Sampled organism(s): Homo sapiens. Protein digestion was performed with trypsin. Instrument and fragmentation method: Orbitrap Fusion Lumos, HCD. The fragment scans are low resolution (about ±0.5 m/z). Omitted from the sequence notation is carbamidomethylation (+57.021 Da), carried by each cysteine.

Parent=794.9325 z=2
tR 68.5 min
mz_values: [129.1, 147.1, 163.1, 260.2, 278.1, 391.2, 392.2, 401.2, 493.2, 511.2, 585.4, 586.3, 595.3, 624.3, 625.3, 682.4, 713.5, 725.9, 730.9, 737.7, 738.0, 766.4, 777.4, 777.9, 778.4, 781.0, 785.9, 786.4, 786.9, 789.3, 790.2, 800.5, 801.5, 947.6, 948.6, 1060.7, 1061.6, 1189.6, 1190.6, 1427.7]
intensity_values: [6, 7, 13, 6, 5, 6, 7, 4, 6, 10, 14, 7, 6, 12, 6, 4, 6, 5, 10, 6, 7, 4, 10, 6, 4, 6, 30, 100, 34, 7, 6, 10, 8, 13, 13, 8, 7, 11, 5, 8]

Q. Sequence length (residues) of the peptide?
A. Peptide length = 14 residues.

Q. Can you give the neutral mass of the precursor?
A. The expression (m/z − 1.00728) × 2 evaluates to 1587.850 Da.

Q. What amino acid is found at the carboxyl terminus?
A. Lysine, i.e. K.

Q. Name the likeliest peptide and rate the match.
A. EPSSQLFSKPEVIK
Confidence in the match: almost certain
Close rivals: none

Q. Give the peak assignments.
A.
| m/z | ion |
|---|---|
| 129.1 | y1-H2O |
| 147.1 | y1 |
| 260.2 | y2 |
| 401.2 | b4 |
| 511.2 | b5-H2O |
| 585.4 | y5 |
| 586.3 | y5 M+1 |
| 595.3 | y10 2+ |
| 624.3 | b6-H2O |
| 713.5 | y6 |
| 730.9 | y13 2+ |
| 785.9 | precursor-H2O 2+ |
| 786.9 | precursor-NH3 2+ |
| 789.3 | b7 |
| 800.5 | y7 |
| 947.6 | y8 |
| 1060.7 | y9 |
| 1061.6 | y9 M+1 |

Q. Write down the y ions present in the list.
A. y1, y2, y5, y6, y7, y8, y9, y10 and y13.

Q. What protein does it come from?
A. Epithelial splicing regulatory protein 2 (ESRP2, Q9H6T0), residues 216 to 229.

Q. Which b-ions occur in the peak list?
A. b4 and b7.